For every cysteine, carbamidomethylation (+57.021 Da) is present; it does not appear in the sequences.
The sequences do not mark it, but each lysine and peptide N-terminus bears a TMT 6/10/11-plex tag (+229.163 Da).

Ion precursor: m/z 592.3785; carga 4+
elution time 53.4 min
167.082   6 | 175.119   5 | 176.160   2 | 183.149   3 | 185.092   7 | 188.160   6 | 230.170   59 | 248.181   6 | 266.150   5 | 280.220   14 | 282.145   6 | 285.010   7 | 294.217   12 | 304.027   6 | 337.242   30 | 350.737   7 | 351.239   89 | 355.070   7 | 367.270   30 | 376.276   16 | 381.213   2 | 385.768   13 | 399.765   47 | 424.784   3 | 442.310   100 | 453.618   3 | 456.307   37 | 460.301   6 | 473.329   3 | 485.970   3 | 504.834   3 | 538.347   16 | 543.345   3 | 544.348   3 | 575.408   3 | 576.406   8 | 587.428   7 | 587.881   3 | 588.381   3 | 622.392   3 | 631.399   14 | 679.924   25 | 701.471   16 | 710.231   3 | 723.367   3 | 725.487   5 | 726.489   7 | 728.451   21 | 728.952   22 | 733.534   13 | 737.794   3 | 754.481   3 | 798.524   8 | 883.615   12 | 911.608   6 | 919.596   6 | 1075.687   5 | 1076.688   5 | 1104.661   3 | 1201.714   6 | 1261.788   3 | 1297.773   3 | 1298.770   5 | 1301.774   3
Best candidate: KNPLPPSVGVADKK - 99%
Molecular formula: C97[13C]16H192N22[15N]4O27 | Error: -0.8 ppm | Explained intensity: 65% | Bond coverage: 12 of 13 | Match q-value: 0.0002 | Source protein: SERPINE1 mRNA-binding protein 1 (Serbp1, Q9CY58) | Location: 79-92 | Species: Mus musculus | Measured neutral mass: 2365.485 Da | Stretches of unproven order: G9-V10
Labelled peaks: PS-H2O internal at 167.082, PS internal at 185.092, cleaved tag at 230.170, PPS internal at 282.145, b1++ at 294.217, b2++ at 351.239, y2++ at 367.270, y1 at 376.276, PPSV internal at 381.213, b3++ at 399.765, y3++ at 424.784, y9+++ at 453.618, b4++ at 456.307, y4++ at 460.301, y10+++ at 485.970, b5++ at 504.834, y6++ at 538.347, b1 at 587.428, y7++ at 587.881, y7++ M+1 at 588.381, y8-H2O++ at 622.392, y8++ at 631.399, y9++ at 679.924, b2 at 701.471, y10++ at 728.451, y10++ M+1 at 728.952, y2 at 733.534, b3 at 798.524, a4 at 883.615, b4 at 911.608, y4 at 919.596, y6 at 1075.687, y6 M+1 at 1076.688, y8 at 1261.788

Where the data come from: The biological material was derived from Mus musculus. Sample conditions: material: liver. Peptides were generated by digestion with trypsin. Spectrometer: Q Exactive HF.